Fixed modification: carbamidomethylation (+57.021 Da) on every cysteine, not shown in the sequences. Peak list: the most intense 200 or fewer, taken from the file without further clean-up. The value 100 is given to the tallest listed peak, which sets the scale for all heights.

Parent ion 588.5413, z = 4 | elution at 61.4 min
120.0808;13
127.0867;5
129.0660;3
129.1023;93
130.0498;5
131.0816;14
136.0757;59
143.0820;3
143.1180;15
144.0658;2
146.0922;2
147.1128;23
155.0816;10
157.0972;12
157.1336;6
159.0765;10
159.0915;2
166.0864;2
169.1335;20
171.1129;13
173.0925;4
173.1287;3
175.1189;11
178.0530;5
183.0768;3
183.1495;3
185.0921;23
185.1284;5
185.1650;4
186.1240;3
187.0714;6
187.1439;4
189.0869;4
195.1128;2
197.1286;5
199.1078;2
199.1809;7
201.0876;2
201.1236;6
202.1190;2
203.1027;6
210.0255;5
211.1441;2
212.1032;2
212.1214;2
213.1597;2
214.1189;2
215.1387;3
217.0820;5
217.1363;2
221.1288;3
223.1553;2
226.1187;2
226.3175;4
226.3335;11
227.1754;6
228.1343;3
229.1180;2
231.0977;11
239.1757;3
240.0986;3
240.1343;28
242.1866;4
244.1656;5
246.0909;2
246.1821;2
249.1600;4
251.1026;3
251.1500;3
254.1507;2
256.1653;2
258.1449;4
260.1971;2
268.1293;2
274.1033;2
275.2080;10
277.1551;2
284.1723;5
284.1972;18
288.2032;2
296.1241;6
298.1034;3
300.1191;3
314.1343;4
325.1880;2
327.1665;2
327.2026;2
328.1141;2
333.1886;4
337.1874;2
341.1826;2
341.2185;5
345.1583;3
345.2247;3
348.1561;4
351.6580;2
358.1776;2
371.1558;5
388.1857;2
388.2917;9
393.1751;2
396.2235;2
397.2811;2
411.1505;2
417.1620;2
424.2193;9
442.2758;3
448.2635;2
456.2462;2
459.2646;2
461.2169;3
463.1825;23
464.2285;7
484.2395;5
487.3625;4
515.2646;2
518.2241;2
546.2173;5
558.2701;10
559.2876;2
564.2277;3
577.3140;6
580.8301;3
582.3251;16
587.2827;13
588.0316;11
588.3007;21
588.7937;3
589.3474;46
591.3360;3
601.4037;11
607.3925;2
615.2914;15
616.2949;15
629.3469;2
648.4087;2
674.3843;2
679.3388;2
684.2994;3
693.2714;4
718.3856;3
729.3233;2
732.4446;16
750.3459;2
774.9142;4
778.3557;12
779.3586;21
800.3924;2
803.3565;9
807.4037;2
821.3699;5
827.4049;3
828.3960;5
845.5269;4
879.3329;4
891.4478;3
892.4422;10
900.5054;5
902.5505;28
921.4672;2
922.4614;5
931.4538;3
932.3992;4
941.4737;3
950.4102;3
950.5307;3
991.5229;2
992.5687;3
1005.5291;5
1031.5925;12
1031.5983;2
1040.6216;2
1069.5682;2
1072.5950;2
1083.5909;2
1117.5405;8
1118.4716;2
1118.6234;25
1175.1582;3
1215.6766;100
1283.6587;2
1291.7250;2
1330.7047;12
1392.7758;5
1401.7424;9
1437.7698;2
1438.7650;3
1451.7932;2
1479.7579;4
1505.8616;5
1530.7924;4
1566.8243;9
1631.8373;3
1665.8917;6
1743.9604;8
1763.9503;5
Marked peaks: y1 (147.1128), y2 (275.2080), y3 (388.2917), y4 (487.3625), y5 (601.4037), y6 (732.4446), y7 (845.5269), y8 (902.5505), y9 (1031.5925), y10 (1118.6234), y11 (1215.6766), y12 (1330.7047), y13 (1401.7424), y14 (1530.7924), y15 (1631.8373), b2 (258.1449), b7 (821.3699), b8 (950.4102), y1-H2O (129.1023), b2-H2O (240.1343), b3-H2O (337.1874), b4-H2O (424.2193), b6-H2O^2 (351.6580), b7-H2O (803.3565), b8-H2O (932.3992), b10-H2O (1118.4716), a3 (327.2026), int SEG (274.1033), int PSE-H2O (296.1241), int DPS (300.1191), int PSE (314.1343), int MNV (345.1583), int PSY (348.1561), int ADPS (371.1558), int DTEA (417.1620), int PSYD (463.1825), int PSEGL (484.2395), int PSYDT (564.2277), int PSYDTE (693.2714), imm. Y (136.0757)
Candidates:
- EKPSYDTEADPSEGLMNVLKK [99%]
Error: -0.1 ppm
Share of listed intensity explained: 41%
Bond coverage: 16 of 20
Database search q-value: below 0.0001
From protein: Calcyclin-binding protein (Cacybp, Q6AYK6)
Position in protein: 178-198
Taxon: Rattus norvegicus
Observed mass: 2350.136 Da
Order not fixed by the main ion series: E1-K2, P3-D6

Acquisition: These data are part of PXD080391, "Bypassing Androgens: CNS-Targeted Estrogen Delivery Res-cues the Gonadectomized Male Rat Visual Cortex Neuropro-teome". This one is from Rattus norvegicus. The sample: strain: Brown Norway; material: visual cortex. Digestion protease: trypsin. Instrument | Orbitrap Exploris 480.